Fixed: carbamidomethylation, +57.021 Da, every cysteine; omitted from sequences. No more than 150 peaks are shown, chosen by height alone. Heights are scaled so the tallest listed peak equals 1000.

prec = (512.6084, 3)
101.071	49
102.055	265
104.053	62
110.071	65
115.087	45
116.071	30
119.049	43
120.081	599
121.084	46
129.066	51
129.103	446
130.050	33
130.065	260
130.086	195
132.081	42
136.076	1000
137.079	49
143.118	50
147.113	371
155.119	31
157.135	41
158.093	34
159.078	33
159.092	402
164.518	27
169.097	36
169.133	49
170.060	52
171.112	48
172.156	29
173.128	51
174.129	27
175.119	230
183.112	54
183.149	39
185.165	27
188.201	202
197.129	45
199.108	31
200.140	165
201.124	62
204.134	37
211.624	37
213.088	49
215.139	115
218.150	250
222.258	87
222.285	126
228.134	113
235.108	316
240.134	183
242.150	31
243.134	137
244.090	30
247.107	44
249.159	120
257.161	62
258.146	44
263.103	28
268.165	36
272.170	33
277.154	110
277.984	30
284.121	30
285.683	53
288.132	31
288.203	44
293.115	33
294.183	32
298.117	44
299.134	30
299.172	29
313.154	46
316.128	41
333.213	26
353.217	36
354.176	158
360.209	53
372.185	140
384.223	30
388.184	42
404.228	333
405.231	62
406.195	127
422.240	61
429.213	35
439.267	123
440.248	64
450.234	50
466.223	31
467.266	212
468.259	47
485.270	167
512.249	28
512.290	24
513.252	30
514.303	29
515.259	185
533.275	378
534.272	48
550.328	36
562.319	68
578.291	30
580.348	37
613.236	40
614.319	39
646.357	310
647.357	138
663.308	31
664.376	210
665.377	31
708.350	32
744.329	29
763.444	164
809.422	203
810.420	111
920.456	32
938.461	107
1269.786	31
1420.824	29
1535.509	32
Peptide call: EKNILEYLEWAK [confident, 99%]
PTMs: none
Monoisotopic mass: 1534.8031 Da
Intensity explained: 57%
Cleavages seen: 10 of 11
Protein: Serine/threonine-protein kinase MRCK alpha (CDC42BPA, Q5VT25)
Organism: Homo sapiens
Order not shown by the fragments: E1-K2
Fragment assignments: y1 147.113 | y2 218.150 | y3 404.228 | y4 533.275 | y5 646.357 | y6 809.422 | y7 938.461 | b2 258.146 | b3 372.185 | b4 485.270 | y1-H2O 129.103 | y1-NH3 130.086 | y2-H2O 200.140 | y2-NH3 201.124 | y4-H2O 515.259 | y7-H2O 920.456 | b2-H2O 240.134 | b3-H2O 354.176 | b4-H2O 467.266 | b5-H2O 580.348 | a1 102.055 | internal LE-CO 215.139 | internal NI 228.134 | internal LE 243.134 | internal YL-CO 249.159 | internal YL 277.154 | internal EW-CO 288.132 | internal EY 293.115 | internal EW-H2O 298.117 | internal EW 316.128 | internal LEY-H2O 388.184 | internal LEY 406.195 | internal LEW 429.213 | imm(Y) 136.076 | imm(W) 159.092 | imm(Y) M+1 137.079 | y3 M+1 405.231 | y5 M+1 647.357 | y6 M+1 810.420

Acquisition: The biological material was derived from Homo sapiens. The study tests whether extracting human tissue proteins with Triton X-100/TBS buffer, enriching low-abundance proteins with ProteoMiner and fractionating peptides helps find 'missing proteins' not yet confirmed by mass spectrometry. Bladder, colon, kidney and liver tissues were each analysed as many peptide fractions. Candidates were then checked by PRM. The sample: material: kidney tissue; method: LC-MS/MS, Q Exactive HF. Proteins were proteolysed with trypsin. Fragmentation: HCD.